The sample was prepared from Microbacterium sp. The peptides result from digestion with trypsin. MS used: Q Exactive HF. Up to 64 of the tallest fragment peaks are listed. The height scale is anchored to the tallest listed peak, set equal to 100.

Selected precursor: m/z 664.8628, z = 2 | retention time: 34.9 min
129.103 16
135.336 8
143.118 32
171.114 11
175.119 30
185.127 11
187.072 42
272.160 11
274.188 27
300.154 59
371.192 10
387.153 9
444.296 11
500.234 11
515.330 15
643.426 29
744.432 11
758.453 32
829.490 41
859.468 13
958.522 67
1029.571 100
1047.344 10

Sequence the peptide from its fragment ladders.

Precursor record: m/z 664.8628 | charge 2+ | neutral mass 1327.711 Da.

Take water plus a proton (19.018) as the start and read the y series from the C-terminus:
y1 175.119: +156.101 = R
y(n) 444.296: +269.177 = maybe L/I + R; order not shown
y(n) 515.330: +71.034 = A
y(n) 643.426: +128.096 = K
y(n) 758.453: +115.027 = D
y(n) 829.490: +71.037 = A
y(n) 1029.571: +200.081 = maybe A + E; order not shown
Mass difference, last y ion to MH+: 299.15 = maybe L/I + W; order not shown

The b ladder begins at 1.007 (a proton) and is read from the N-terminus:
b(n) 187.072: +186.065 = maybe W, or A + D, or E + G; order not shown
b(n) 300.154: +113.082 = L/I
b(n) 371.192: +71.038 = A
b(n) 500.234: +129.042 = E

Combined: (186.065 Da)LAEADKA(269.177 Da)R. These steps give only the mass of each gap. Leu and Ile weigh the same, so both are written L.

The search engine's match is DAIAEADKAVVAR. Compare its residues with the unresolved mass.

The gap of 186.065 is DA, calculated 186.064.
The gap of 269.177 is VVA, calculated 269.174.
Peptide mass: 1327.710 Da (calculated).

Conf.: very high, 99%
Explained peaks: 143.118 int. AV-CO | 171.114 int. AV | 175.119 y1 | 185.127 int. AI | 187.072 b2 | 272.160 a3 | 300.154 b3 | 371.192 b4 | 387.153 int. AEAD | 444.296 y4 | 500.234 b5 | 515.330 y5 | 643.426 y6 | 758.453 y7 | 829.490 y8 | 1029.571 y10